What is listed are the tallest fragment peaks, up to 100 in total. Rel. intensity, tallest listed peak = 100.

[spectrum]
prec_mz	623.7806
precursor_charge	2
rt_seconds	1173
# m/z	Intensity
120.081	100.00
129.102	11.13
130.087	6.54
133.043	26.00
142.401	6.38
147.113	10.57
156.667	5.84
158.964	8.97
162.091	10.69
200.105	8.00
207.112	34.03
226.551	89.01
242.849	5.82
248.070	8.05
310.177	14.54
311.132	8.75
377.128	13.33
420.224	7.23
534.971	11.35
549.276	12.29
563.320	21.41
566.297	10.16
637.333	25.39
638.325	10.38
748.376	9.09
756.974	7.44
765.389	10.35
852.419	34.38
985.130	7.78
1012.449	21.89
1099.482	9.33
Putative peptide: FSC[Carbamidomethyl]SQAQQYK
Estimated probability: 99%
Modified residues: carbamidomethylation on C3
Matched intensity: 64%
Cleavages seen: 8 of 9
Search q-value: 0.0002
Protein: Alpha-mannosidase (FOMPIDRAFT_129991, S8DQ91)
Location: 337-346
Neutral mass: 1245.547 Da
Order taken from the database: none
Peaks accounted for: immonium F = 120.081; y1-H2O = 129.102; y1-NH3 = 130.087; immonium C(cam) = 133.043; y1 = 147.113; a2 = 207.112; internal SC[Carbamidomethyl] = 248.070; y2 = 310.177; b3-H2O = 377.128; y3-H2O = 420.224; y4-NH3 = 549.276; y4 = 566.297; y5 = 637.333; y6-NH3 = 748.376; y6 = 765.389; y7 = 852.419; y8 = 1012.449; y9 = 1099.482

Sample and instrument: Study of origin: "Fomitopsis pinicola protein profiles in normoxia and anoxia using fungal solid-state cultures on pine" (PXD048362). The sample was taken from Fomitopsis pinicola. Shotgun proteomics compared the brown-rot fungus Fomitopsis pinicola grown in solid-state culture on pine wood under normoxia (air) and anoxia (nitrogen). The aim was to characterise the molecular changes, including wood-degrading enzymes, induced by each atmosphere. The digesting enzyme was trypsin. Instrument of acquisition: Orbitrap Exploris 480.